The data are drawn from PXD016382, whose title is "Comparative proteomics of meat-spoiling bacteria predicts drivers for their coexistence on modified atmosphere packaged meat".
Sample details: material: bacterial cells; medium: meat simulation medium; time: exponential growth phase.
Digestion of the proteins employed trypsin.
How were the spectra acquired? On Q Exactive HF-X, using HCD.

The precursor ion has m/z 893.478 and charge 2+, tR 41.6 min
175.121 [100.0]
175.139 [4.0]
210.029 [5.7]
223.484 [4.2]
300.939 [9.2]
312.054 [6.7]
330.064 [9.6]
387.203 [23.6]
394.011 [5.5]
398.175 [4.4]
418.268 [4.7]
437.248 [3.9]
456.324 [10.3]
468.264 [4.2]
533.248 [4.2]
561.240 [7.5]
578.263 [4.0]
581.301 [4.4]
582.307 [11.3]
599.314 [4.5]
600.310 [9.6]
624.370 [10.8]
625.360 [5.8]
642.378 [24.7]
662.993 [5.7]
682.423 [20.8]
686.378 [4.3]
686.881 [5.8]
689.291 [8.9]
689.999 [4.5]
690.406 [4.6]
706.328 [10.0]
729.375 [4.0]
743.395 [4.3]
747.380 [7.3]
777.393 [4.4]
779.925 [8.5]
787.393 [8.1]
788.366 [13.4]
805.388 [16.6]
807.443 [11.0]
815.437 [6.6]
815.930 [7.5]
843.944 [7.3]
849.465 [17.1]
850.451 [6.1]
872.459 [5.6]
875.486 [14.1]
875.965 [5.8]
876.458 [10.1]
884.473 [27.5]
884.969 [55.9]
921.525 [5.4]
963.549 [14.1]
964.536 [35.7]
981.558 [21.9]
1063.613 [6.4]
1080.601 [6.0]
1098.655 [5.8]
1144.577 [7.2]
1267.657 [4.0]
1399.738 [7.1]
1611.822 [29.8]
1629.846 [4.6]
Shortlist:
#1 VGGSNYQVPIEVRPDR: 99%
Theoretical neutral mass: 1784.9169 Da | Intensity explained: 67% | From protein: Small ribosomal subunit protein uS7 (rpsG, A0AB35G099) | Residues: 80-95 | Taxon: Leuconostoc gelidum
Ion assignments: 175.121 (y1), 387.203 (y3), 398.175 (b5-NH3), 468.264 (int(VRPD)), 561.240 (b6-NH3), 578.263 (b6), 624.370 (y5-H2O), 625.360 (y5-NH3), 642.378 (y5), 686.378 (y11++), 686.881 (y11++ iso1), 689.291 (b7-NH3), 706.328 (b7), 743.395 (y12++), 777.393 (a8), 787.393 (b8-H2O), 788.366 (b8-NH3), 805.388 (b8), 815.437 (y14++), 843.944 (y15++), 884.473 (precursor-H2O++), 884.969 (precursor-NH3++), 963.549 (y8-H2O), 964.536 (y8-NH3), 981.558 (y8), 1063.613 (y9-NH3), 1080.601 (y9), 1144.577 (b11), 1399.738 (b13), 1611.822 (b15), 1629.846 (y14)